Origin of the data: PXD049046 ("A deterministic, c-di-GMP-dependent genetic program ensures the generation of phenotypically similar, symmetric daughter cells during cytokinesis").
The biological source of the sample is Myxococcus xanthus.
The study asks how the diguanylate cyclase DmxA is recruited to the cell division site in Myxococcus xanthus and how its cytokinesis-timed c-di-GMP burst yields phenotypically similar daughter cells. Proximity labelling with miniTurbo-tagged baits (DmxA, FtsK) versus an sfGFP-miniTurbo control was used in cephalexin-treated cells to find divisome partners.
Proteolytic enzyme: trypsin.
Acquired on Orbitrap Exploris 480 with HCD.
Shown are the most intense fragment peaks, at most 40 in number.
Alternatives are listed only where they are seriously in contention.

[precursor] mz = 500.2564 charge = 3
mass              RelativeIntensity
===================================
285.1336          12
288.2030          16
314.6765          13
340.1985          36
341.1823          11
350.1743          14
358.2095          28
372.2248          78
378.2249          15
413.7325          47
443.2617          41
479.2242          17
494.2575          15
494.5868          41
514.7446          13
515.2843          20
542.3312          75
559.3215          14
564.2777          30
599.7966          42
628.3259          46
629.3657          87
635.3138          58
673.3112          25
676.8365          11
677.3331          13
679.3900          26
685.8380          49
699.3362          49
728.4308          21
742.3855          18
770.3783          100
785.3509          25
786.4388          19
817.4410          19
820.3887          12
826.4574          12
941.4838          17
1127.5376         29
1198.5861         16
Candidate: KTAAGEDFHAINPK
Estimated probability: 90%
Chemical formula: C66H103N19O21; Calculated mass: 1497.7576 Da; Error: -6.8 ppm; Backbone bonds with an ion: 11 of 13; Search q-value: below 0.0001; Protein match: Glutathione transferase GstA (gstA, A0A7Y4IQN0); Location: 36-49; Observed mass: 1497.747 Da; Residues whose order the peaks leave open: G5-E6, N12-P13
Fragment assignments: y3+ (358.2095), y5+ (542.3312), y6+ (679.3900), y6++ (340.1985), y7+ (826.4574), y7++ (413.7325), y8+ (941.4838), y10+ (1127.5376), y10++ (564.2777), y11+ (1198.5861), y11++ (599.7966), y12++ (635.3138), y13++ (685.8380), b4+ (372.2248), b7+ (673.3112), b8+ (820.3887), b9++ (479.2242), b10++ (514.7446), b13++ (676.8365), y3-NH3+ (341.1823), y13-NH3++ (677.3331), parent-H2O+++ (494.2575), parent-NH3+++ (494.5868), int(FH) (285.1336)